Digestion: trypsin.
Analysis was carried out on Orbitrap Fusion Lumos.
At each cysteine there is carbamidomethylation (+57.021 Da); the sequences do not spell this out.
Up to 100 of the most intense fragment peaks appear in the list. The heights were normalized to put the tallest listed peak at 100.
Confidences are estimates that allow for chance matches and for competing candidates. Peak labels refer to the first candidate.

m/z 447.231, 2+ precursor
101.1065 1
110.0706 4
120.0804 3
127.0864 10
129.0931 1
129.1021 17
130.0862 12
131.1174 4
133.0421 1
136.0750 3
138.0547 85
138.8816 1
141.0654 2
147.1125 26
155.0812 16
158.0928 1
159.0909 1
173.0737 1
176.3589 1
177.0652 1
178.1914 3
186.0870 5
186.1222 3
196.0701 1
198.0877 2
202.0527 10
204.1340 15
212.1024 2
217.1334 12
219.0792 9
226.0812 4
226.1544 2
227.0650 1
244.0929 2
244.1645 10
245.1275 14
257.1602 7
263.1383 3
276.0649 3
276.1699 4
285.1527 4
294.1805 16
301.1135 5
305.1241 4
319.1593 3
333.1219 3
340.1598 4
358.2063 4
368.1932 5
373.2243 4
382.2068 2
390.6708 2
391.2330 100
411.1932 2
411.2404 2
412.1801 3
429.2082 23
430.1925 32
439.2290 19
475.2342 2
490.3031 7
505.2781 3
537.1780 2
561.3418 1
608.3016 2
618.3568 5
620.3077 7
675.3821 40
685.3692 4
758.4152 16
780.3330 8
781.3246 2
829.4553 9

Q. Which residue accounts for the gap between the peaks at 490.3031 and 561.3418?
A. The observed gap, 71.0387, agrees with the residue mass of alanine (A), 71.0371.

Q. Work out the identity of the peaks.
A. 101.1065: K immonium; 120.0804: F immonium; 129.1021: y1-H2O; 130.0862: y1-NH3; 147.1125: y1; 155.0812: b2-CH4SO; 186.0870: GGA internal; 212.1024: b3-CH4SO; 219.0792: b2; 276.1699: y2-H2O; 285.1527: GGAV internal; 294.1805: y2; 333.1219: b4; 340.1598: b5-CH4SO; 373.2243: y3-H2O; 391.2330: y3; 439.2290: b6-CH4SO; 490.3031: y4; 561.3418: y5; 618.3568: y6; 675.3821: y7; 758.4152: y8-CH4SO

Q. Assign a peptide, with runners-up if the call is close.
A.
- AM[Oxidation]GGAVPFK: 0.99

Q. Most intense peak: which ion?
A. The identity of the m/z 391.2330 peak is y3: the last 3 residues (PFK), charge 1+.